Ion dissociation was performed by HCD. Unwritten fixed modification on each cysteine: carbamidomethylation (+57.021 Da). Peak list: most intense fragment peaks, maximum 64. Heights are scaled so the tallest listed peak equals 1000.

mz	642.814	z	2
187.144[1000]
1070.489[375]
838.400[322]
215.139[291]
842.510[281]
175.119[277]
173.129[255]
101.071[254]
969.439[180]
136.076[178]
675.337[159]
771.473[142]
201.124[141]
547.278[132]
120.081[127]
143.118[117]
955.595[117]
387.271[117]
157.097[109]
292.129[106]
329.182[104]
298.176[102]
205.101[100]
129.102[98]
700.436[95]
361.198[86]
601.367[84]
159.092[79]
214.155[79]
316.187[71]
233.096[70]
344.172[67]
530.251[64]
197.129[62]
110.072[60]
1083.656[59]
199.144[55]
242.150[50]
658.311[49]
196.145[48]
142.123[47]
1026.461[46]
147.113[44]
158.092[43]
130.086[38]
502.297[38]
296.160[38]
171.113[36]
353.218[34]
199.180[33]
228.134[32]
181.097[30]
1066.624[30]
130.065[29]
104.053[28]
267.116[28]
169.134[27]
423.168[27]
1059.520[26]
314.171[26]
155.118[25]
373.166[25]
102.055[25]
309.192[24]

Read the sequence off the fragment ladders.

The precursor ion (m/z 642.814, charge 2+) has a neutral mass of 1283.613 Da.

The y-ion series, read from the C-terminus, with a start of 19.018 (water plus a proton):
y1 175.119: +156.101 = R
y2 361.198: +186.079 = W
y3 547.278: +186.080 = W
y4 675.337: +128.059 = Q
y5 838.400: +163.063 = Y
y6 969.439: +131.039 = M
y7 1070.489: +101.050 = T
The whole peptide (MH+) lies 214.13 above the last y ion, matching tentatively L/I + T, order unknown

Beginning at a proton (1.007), read the b ions from the N-terminus:
b2 215.139: +214.132 = tentatively L/I + T, order unknown
b3 316.187: +101.048 = T

These singly charged ions give only part of the sequence: [214.132]TMYQWWR.

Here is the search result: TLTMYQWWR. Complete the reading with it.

- TL: calculated 214.132, observed 214.132
Peptide mass: 1283.612 Da (calculated).

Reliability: near certain
Ion assignments:
- 175.12: y1 +R
- 361.20: y2 +W
- 547.28: y3 +W
- 675.34: y4 +Q
- 838.40: y5 +Y
- 969.44: y6 +M
- 1070.49: y7 +T
- 215.14: b2 +TL
- 316.19: b3 +T
- 158.09: y1-NH3
- 344.17: y2-NH3
- 530.25: y3-NH3
- 658.31: y4-NH3
- 197.13: b2-H2O
- 298.18: b3-H2O
- 187.14: a2
- 205.10: int(TM-CO)
- 233.10: int(TM)
- 292.13: int(YQ)
- 373.17: int(WW)
- 423.17: int(MYQ)
- 101.07: imm. Q
- 104.05: imm. M
- 136.08: imm. Y
- 159.09: imm. W